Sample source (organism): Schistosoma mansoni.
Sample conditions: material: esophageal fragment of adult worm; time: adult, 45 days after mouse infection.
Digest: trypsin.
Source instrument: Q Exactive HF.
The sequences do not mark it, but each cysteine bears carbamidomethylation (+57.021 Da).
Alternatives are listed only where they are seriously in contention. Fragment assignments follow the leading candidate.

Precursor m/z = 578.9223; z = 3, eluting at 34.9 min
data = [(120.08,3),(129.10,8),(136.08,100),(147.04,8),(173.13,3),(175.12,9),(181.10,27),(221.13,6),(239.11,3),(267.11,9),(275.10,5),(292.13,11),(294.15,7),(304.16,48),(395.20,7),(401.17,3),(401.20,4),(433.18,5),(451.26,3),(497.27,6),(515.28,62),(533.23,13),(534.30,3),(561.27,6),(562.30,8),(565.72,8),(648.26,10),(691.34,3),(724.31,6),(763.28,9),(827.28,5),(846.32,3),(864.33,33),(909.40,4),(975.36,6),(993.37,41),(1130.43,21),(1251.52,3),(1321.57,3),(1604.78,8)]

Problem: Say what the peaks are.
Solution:
Y immonium 136.08
y1 175.12
HE-CO internal 239.11
HE internal 267.11
b2-NH3 275.10
b2 292.13
y2 304.16
LSIH internal 451.26
y4 533.23
y9 2+ 565.72
y5 648.26
y6 763.28
y7-H2O 846.32
y7 864.33
y8-H2O 975.36
y8 993.37
y9 1130.43

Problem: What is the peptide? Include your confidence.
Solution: YQLSIHETDDNDER
Estimated confidence: 99%

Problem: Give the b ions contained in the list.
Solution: b2.

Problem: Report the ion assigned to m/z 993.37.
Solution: Peak at m/z 993.37, assigned y8: the last 8 residues (ETDDNDER), charge 1+.

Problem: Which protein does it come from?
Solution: Sodium/potassium-transporting ATPase subunit alpha (G4VGA5), residues 482 to 495.

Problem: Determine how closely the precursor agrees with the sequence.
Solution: Compared with the calculated m/z (578.9237), the error amounts to -2.4 ppm.